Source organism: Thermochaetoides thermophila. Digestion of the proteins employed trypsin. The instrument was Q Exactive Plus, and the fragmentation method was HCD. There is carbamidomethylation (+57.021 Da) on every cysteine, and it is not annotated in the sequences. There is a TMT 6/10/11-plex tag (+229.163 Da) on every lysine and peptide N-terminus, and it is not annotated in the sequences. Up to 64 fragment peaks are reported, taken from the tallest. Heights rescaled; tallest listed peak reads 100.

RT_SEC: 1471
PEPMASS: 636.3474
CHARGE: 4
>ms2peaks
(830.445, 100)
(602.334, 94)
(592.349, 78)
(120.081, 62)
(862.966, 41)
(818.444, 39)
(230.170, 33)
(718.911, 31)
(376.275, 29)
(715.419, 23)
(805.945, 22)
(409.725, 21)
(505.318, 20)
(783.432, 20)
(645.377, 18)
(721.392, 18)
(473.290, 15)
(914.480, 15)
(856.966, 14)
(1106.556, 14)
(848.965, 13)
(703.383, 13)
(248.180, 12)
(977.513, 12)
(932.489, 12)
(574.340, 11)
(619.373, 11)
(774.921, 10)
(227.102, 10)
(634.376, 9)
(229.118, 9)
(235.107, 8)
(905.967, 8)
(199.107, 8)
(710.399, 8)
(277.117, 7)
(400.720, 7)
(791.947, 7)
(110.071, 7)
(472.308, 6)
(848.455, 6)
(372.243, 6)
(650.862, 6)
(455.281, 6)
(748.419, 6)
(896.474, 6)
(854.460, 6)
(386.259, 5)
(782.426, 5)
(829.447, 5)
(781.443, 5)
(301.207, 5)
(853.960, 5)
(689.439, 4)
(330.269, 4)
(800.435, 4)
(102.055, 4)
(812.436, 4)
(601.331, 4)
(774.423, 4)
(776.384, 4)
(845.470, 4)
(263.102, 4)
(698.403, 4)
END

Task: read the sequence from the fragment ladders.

The neutral mass of the precursor (m/z 636.3474, 4+) is 2541.360 Da.

y series, reading in from the C-terminus, initial value water plus a proton (19.018):
y1 376.275: +357.257 = K(+229.16)
y2 505.318: +129.043 = E
y3 592.349: +87.031 = S
y4 721.392: +129.043 = E
y5 818.444: +97.052 = P
y6 932.489: +114.045 = N
Step from the final y ion to the whole peptide (MH+): 1609.88 = residues left unassigned

b ladder, starting at 1.007 for a proton, read from the N-terminus:
b1 301.207: +300.200 = A with the terminal +229.16
b2 372.243: +71.036 = A
b3 473.290: +101.047 = T
b4 602.334: +129.044 = E
b5 715.419: +113.085 = L/I
b6 830.445: +115.026 = D
b7 977.513: +147.068 = F
b8 1106.556: +129.043 = E

Joining the ladders at b 1106.556 and y 932.489: 504.33 = possibly F + K(+229.16)

Result: AATELDFE(504.33 Da)NPESEK, incomplete where a mass is shown. Leu and Ile weigh the same, so both are written L.

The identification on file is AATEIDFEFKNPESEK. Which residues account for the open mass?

Gap 504.33 -> FK[TMT6plex] (504.326)
Its calculated mass is 2541.357 Da, and the precursor gives 2541.360.

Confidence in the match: near certain, 99%
Marked peaks: 376.275 y(1), 505.318 y(2), 592.349 y(3), 721.392 y(4), 818.444 y(5), 409.725 y(5)++, 932.489 y(6), 645.377 y(7)++, 718.911 y(8)++, 783.432 y(9)++, 856.966 y(10)++, 914.480 y(11)++, 301.207 b(1), 372.243 b(2), 473.290 b(3), 602.334 b(4), 715.419 b(5), 830.445 b(6), 977.513 b(7), 1106.556 b(8), 805.945 b(10)++, 862.966 b(11)++, 574.340 y(3)-H2O, 703.383 y(4)-H2O, 800.435 y(5)-H2O, 400.720 y(5)-H2O++, 710.399 y(8)-NH3++, 774.423 y(9)-H2O++, 774.921 y(9)-NH3++, 848.455 y(10)-NH3++, 905.967 y(11)-NH3++, 455.281 b(3)-H2O, 812.436 b(6)-H2O, 853.960 b(11)-H2O++, 854.460 b(11)-NH3++, 199.107 internal PE-CO, 227.102 internal PE, 229.118 internal ID, 235.107 internal DF-CO, 263.102 internal DF, 277.117 internal FE, 472.308 internal KN, 619.373 internal FKN, 634.376 internal EFK, 698.403 internal KNPE, 748.419 internal EFKN, 781.443 internal FEFK, 102.055 E immonium, 120.081 F immonium, 230.170 intact tag